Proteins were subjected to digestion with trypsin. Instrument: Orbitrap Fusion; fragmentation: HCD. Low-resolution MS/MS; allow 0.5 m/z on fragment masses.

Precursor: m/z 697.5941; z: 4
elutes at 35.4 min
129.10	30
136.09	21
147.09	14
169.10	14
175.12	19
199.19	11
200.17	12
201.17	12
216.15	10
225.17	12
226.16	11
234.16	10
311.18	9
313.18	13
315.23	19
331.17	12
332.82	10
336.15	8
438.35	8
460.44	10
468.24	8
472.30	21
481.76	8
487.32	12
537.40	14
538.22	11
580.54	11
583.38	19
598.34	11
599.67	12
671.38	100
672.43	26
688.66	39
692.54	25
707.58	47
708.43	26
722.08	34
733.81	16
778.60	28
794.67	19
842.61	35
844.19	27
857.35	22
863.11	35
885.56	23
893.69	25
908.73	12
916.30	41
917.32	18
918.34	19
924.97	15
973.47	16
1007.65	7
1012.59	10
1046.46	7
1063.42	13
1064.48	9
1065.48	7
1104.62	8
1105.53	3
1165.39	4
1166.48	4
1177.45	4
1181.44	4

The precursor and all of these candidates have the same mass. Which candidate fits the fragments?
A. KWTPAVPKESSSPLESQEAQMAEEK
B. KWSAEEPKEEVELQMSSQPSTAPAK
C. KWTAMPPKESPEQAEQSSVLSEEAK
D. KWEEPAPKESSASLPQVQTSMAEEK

Answer: B

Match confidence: 99%
Fragment assignments: y1-H2O = 129.10; y1 = 147.09; y2-H2O = 200.17; y3 or b2 = 315.23; y7++ = 336.15; b12+++ = 481.76; y5 = 487.32; y7 = 671.38; y7 13C = 672.43; b12++ = 722.08; b13++ or y15-H2O++ = 778.60; b14++ = 842.61; y17++ = 916.30; y10 = 973.47; y11 = 1104.62; y11 13C = 1105.53